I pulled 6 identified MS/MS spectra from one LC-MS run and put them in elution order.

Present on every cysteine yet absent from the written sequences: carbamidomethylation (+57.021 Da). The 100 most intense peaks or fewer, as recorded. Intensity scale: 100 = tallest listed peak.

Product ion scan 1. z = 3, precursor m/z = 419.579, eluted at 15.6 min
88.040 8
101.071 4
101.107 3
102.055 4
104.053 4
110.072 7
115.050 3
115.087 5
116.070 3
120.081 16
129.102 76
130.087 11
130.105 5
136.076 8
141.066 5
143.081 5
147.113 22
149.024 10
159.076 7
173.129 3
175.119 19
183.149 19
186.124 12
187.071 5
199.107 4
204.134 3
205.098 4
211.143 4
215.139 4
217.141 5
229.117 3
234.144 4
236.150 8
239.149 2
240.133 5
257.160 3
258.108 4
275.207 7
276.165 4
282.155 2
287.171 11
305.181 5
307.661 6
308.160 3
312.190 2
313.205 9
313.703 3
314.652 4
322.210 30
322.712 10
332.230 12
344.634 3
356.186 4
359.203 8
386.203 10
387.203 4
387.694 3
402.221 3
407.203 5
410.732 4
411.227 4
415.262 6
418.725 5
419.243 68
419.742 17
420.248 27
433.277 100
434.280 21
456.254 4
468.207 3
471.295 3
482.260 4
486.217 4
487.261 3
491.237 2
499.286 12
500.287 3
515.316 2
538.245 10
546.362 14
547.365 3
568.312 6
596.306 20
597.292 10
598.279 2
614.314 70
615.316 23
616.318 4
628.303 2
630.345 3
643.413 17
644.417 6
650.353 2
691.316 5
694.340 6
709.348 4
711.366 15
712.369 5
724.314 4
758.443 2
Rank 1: KQEIDPITGKK
Est. probability: 0.99
Explained intensity: 68%
Order not fixed by the main ion series: K1-Q2
Annotation: [(88.040, "Imm-D"), (101.071, "Imm-Q"), (101.107, "a(1)"), (102.055, "Imm-E"), (120.081, "b(2)-H2O 2+"), (129.102, "y(1)-H2O"), (130.087, "y(1)-NH3"), (130.105, "y(1)-H2O isotope"), (141.066, "TG-H2O internal"), (147.113, "y(1)"), (159.076, "TG internal"), (183.149, "PI-CO internal"), (186.124, "GK internal"), (211.143, "PI internal"), (215.139, "IT internal"), (217.141, "y(4) 2+"), (229.117, "ID internal"), (239.149, "b(2)-H2O"), (240.133, "b(2)-NH3"), (257.160, "b(2)"), (258.108, "QE internal"), (275.207, "y(2)"), (287.171, "TGK internal"), (307.661, "b(5) 2+"), (308.160, "b(5) 2+ isotope"), (312.190, "PIT internal"), (313.205, "y(6)-H2O 2+"), (322.210, "y(6) 2+"), (322.712, "y(6) 2+ isotope"), (332.230, "y(3)"), (356.186, "b(6) 2+"), (386.203, "b(3)"), (415.262, "y(4)-H2O"), (433.277, "y(4)"), (434.280, "y(4) isotope"), (471.295, "a(4)"), (482.260, "b(4)-NH3"), (486.217, "QEID internal"), (499.286, "b(4)"), (500.287, "b(4) isotope"), (546.362, "y(5)"), (547.365, "y(5) isotope"), (596.306, "b(5)-H2O"), (597.292, "b(5)-NH3"), (614.314, "b(5)"), (615.316, "b(5) isotope"), (616.318, "b(5) 2nd isotope"), (643.413, "y(6)"), (644.417, "y(6) isotope"), (694.340, "b(6)-NH3"), (711.366, "b(6)"), (712.369, "b(6) isotope"), (758.443, "y(7)")]

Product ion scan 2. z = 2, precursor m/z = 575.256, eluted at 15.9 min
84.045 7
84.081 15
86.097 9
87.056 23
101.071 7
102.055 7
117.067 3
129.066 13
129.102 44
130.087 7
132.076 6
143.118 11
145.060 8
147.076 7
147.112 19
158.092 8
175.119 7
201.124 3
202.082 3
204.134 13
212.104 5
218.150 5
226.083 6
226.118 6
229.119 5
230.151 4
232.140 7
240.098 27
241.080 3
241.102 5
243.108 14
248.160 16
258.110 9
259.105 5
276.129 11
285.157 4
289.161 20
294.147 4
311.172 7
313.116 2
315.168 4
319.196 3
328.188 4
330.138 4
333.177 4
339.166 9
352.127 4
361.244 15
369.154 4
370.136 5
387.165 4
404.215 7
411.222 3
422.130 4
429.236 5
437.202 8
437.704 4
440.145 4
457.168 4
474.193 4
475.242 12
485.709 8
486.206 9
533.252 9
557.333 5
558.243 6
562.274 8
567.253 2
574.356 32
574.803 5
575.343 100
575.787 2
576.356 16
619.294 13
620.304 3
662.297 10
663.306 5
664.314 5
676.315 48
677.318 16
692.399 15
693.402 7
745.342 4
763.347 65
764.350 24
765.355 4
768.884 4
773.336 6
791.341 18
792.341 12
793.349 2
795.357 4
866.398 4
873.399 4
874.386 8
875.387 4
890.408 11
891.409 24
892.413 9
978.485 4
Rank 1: GSNQSGGSWGGR
Est. probability: 0.99
Explained intensity: 36%
Organism: Nasonia vitripennis
Order not fixed by the main ion series: G1-S2
Annotation: [(84.045, "Imm-Q-NH3"), (87.056, "Imm-N"), (101.071, "Imm-Q"), (117.067, "a(2)"), (145.060, "b(2)"), (158.092, "y(1)-NH3"), (175.119, "y(1)"), (202.082, "SGG internal"), (232.140, "y(2)"), (259.105, "b(3)"), (289.161, "y(3)"), (330.138, "SNQ internal"), (369.154, "b(4)-H2O"), (370.136, "b(4)-NH3"), (387.165, "b(4)"), (437.202, "y(9)-H2O 2+"), (437.704, "y(9)-H2O 2+ isotope"), (457.168, "b(5)-NH3"), (474.193, "b(5)"), (475.242, "y(4)"), (562.274, "y(5)"), (619.294, "y(6)"), (676.315, "y(7)"), (677.318, "y(7) isotope"), (745.342, "y(8)-H2O"), (763.347, "y(8)"), (764.350, "y(8) isotope"), (765.355, "y(8) 2nd isotope"), (873.399, "y(9)-H2O"), (874.386, "y(9)-NH3"), (891.409, "y(9)"), (892.413, "y(9) isotope")]
Likely co-fragmented peptide: VGQAMASTEEK, charge 2, m/z 575.78; its peaks: y(1) 147.112, b(3) 285.157, y(6) 664.314, y(7) 795.357, b(9) 875.387

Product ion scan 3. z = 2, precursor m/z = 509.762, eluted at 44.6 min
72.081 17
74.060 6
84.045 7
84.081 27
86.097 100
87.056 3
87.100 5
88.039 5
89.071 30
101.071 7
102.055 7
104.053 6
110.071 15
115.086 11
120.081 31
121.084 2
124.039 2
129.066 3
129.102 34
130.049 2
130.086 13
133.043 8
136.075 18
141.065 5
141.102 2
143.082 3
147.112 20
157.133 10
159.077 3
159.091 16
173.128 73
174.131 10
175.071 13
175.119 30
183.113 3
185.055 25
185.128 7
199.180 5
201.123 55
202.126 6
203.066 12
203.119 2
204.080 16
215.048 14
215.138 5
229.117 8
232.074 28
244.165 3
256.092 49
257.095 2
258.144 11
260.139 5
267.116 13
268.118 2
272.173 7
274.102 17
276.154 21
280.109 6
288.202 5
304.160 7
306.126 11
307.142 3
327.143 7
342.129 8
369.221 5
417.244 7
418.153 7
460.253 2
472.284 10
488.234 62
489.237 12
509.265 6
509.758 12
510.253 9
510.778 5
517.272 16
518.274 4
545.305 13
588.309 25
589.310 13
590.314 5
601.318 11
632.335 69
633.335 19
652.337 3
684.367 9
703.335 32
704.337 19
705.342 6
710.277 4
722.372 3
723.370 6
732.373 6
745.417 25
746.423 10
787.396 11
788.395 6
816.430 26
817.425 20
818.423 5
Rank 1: DSALSQLER
Est. probability: 0.99
Explained intensity: 31%
Order not fixed by the main ion series: D1-S2
Annotation: [(84.045, "Imm-E-H2O"), (86.097, "Imm-L/I"), (87.100, "Imm-L/I isotope"), (88.039, "a(1)"), (101.071, "Imm-Q"), (102.055, "Imm-E"), (175.071, "a(2)"), (175.119, "y(1)"), (185.055, "b(2)-H2O"), (203.066, "b(2)"), (256.092, "b(3)-H2O"), (257.095, "b(3)-H2O isotope"), (274.102, "b(3)"), (304.160, "y(2)"), (417.244, "y(3)"), (509.758, "parent 2+"), (545.305, "y(4)"), (632.335, "y(5)"), (633.335, "y(5) isotope"), (745.417, "y(6)"), (746.423, "y(6) isotope")]
Likely co-fragmented peptide: ACWIPDEK, charge 2, m/z 509.74; its peaks: y(1) 147.112, b(2) 232.074, y(2) 276.154, b(3) 418.153, y(4) 488.234, y(5) 601.318, y(6) 787.396

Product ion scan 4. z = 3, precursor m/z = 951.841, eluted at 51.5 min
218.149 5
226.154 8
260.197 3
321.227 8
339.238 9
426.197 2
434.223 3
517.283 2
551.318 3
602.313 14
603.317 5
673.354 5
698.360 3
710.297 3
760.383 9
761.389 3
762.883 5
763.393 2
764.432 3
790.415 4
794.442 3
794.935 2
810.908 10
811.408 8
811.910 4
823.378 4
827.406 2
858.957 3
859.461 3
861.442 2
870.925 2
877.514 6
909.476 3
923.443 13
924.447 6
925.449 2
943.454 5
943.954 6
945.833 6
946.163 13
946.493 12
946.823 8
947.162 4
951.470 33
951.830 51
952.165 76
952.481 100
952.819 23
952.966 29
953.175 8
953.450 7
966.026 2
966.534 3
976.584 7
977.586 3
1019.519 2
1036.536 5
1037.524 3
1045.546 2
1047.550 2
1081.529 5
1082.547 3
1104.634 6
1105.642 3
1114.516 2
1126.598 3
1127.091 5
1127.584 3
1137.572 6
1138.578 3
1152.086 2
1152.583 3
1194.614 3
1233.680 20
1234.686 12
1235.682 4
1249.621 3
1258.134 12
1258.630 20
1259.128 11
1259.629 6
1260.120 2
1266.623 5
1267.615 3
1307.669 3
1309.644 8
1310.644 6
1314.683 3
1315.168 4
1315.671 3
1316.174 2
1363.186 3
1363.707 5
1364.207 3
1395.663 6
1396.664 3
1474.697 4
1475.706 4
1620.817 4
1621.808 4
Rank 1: KPLPDNVIVQEPKEETLYSAPASEAK
Est. probability: 0.90
Explained intensity: 62%
Organism: Nasonia vitripennis
Order not fixed by the main ion series: P4-D5, N6-V7, P12-K13, P21-A22, S23-E24, A25-K26
Annotation: [(218.149, "y(2)"), (226.154, "b(2)"), (321.227, "b(3)-H2O"), (339.238, "b(3)"), (426.197, "PDNV internal"), (434.223, "y(4)"), (551.318, "b(5)"), (602.313, "y(6)"), (603.317, "y(6) isotope"), (673.354, "y(7)"), (760.383, "y(8)"), (761.389, "y(8) isotope"), (764.432, "b(7)"), (794.442, "b(14) 2+"), (810.908, "y(15) 2+"), (811.408, "y(15) 2+ isotope"), (811.910, "y(15) 2+ 2nd isotope"), (858.957, "b(15) 2+"), (859.461, "b(15) 2+ isotope"), (877.514, "b(8)"), (909.476, "b(16) 2+"), (923.443, "y(9)"), (924.447, "y(9) isotope"), (925.449, "y(9) 2nd isotope"), (945.833, "parent-H2O 3+"), (946.163, "parent-NH3 3+"), (946.493, "parent-NH3 3+ isotope"), (946.823, "parent-NH3 3+ 2nd isotope"), (947.162, "parent-NH3 3+ 3rd isotope"), (951.830, "parent 3+"), (952.165, "parent 3+ isotope"), (966.026, "b(17) 2+"), (966.534, "b(17) 2+ isotope"), (976.584, "b(9)"), (977.586, "b(9) isotope"), (1019.519, "y(10)-NH3"), (1036.536, "y(10)"), (1045.546, "y(19) 2+"), (1047.550, "b(18) 2+"), (1082.547, "b(19)-NH3 2+"), (1104.634, "b(10)"), (1105.642, "b(10) isotope"), (1126.598, "b(20) 2+"), (1127.091, "b(20) 2+ isotope"), (1127.584, "b(20) 2+ 2nd isotope"), (1137.572, "y(11)"), (1138.578, "y(11) isotope"), (1152.086, "y(21) 2+"), (1152.583, "y(21) 2+ isotope"), (1233.680, "b(11)"), (1234.686, "b(11) isotope"), (1235.682, "b(11) 2nd isotope"), (1249.621, "y(23)-NH3 2+"), (1258.134, "y(23) 2+"), (1258.630, "y(23) 2+ isotope"), (1259.128, "y(23) 2+ 2nd isotope"), (1259.629, "y(23) 2+ 3rd isotope"), (1266.623, "y(12)"), (1309.644, "b(24)-H2O 2+"), (1314.683, "y(24) 2+"), (1363.186, "y(25) 2+"), (1395.663, "y(13)"), (1396.664, "y(13) isotope"), (1620.817, "y(15)"), (1621.808, "y(15) isotope")]
Likely co-fragmented peptide: YSESKDIQYSWQEIK, charge 2, m/z 952.46; its peaks: y(2) 260.197, b(6) 710.297, b(7) 823.378, y(8) 1081.529, y(9) 1194.614

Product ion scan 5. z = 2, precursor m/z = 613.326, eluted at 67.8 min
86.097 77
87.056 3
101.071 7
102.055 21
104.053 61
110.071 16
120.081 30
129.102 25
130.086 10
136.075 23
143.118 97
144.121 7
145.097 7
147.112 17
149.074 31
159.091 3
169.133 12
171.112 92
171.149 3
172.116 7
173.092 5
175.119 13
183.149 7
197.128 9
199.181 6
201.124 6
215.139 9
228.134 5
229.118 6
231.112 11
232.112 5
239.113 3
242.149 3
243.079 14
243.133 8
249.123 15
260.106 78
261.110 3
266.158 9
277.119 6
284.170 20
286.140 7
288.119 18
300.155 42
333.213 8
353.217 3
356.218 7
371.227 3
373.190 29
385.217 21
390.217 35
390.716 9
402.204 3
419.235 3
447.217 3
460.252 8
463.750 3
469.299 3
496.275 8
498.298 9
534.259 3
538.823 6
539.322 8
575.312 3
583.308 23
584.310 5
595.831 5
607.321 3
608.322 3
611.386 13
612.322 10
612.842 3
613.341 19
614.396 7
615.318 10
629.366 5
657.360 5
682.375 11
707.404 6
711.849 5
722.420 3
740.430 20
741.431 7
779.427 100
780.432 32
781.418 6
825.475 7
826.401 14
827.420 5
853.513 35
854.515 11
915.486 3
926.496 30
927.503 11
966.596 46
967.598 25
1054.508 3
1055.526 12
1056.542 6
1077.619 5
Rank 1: GLEFPVSYSVK
Est. probability: 0.99
Explained intensity: 51%
Organism: Nasonia vitripennis
Order not fixed by the main ion series: G1-L2, S9-V10
Annotation: [(86.097, "Imm-L/I"), (102.055, "Imm-E"), (120.081, "Imm-F"), (129.102, "y(1)-H2O"), (130.086, "y(1)-NH3"), (136.075, "Imm-Y"), (143.118, "a(2)"), (144.121, "a(2) isotope"), (147.112, "y(1)"), (169.133, "PV-CO internal"), (171.112, "b(2)"), (172.116, "b(2) isotope"), (197.128, "PV internal"), (215.139, "LE-CO internal"), (243.133, "LE internal"), (249.123, "EF-CO internal"), (277.119, "EF internal"), (300.155, "b(3)"), (333.213, "y(3)"), (390.217, "y(7) 2+"), (390.716, "y(7) 2+ isotope"), (463.750, "y(8) 2+"), (496.275, "y(4)"), (583.308, "y(5)"), (584.310, "y(5) isotope"), (682.375, "y(6)"), (779.427, "y(7)"), (780.432, "y(7) isotope"), (926.496, "y(8)"), (927.503, "y(8) isotope")]
Likely co-fragmented peptide: MQLLEIITHK, charge 2, m/z 613.35; its peaks: b(2) 260.106, y(2) 284.170, b(3) 373.190, y(3) 385.217, y(5) 611.386, b(5) 615.318, y(6) 740.430, y(7) 853.513, y(8) 966.596

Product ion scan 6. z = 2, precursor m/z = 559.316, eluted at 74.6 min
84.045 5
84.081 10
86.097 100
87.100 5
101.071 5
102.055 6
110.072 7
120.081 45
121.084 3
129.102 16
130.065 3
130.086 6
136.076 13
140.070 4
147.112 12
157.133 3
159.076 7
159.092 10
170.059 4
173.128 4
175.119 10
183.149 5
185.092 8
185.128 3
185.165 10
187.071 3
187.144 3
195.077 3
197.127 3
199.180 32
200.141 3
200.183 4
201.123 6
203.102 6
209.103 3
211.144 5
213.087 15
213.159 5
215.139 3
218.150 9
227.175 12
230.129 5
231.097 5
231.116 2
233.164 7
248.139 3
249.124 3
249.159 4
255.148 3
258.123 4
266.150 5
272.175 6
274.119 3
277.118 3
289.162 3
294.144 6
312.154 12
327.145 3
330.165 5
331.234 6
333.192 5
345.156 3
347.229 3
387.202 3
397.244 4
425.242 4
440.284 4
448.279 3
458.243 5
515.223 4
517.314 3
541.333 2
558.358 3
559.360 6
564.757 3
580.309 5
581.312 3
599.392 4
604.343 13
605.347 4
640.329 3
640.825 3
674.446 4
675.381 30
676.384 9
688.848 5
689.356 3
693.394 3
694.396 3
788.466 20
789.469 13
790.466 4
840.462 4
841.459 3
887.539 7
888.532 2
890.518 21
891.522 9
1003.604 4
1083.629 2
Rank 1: ETVLASWLAK
Est. probability: 0.99
Explained intensity: 45%
Order not fixed by the main ion series: E1-T2
Annotation: [(84.045, "Imm-E-H2O"), (84.081, "Imm-K-NH3"), (86.097, "Imm-L/I"), (87.100, "Imm-L/I isotope"), (102.055, "a(1)"), (129.102, "y(1)-H2O"), (130.086, "y(1)-NH3"), (147.112, "y(1)"), (159.092, "Imm-W"), (201.123, "y(2)-NH3"), (203.102, "a(2)"), (213.087, "b(2)-H2O"), (218.150, "y(2)"), (231.097, "b(2)"), (312.154, "b(3)-H2O"), (327.145, "ASW-H2O internal"), (330.165, "b(3)"), (331.234, "y(3)"), (345.156, "ASW internal"), (387.202, "SWL internal"), (425.242, "b(4)-H2O"), (458.243, "LASW internal"), (517.314, "y(4)"), (604.343, "y(5)"), (605.347, "y(5) isotope"), (675.381, "y(6)"), (676.384, "y(6) isotope"), (788.466, "y(7)"), (887.539, "y(8)")]
Likely co-fragmented peptide: ILTDLLTTVK, charge 2, m/z 558.85; its peaks: b(2) 227.175, y(3) 347.229, y(4) 448.279, y(6) 674.446, y(7) 789.469, y(8) 890.518, y(9) 1003.604

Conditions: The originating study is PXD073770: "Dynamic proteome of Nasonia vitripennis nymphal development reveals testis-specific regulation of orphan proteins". Derived from Nasonia vitripennis. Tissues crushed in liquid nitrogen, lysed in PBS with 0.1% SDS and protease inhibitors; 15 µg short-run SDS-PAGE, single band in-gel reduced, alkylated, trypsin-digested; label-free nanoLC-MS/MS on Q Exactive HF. Digestion of the proteins employed trypsin. Measurements were performed with Q Exactive HF as the instrument.